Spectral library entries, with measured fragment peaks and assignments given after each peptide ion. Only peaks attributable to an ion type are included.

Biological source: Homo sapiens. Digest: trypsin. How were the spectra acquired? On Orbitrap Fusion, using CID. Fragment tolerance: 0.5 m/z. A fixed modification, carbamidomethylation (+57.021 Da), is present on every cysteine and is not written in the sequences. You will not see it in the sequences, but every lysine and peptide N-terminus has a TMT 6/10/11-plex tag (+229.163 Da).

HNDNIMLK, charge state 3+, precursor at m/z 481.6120
355.8	20	b4++
376.3	28	y1
377.3	6	y1 isotope
403.7	10	b5-NH3++ or b5-H2O++
412.5	100	b5++
424.3	2	y5++
475.8	14	parent-H2O+++
489.3	31	y2
490.5	12	y2 isotope
534.6	21	b7++
579.2	3	b3-NH3
620.4	23	y3
621.4	9	y3 isotope
Conf.: 99%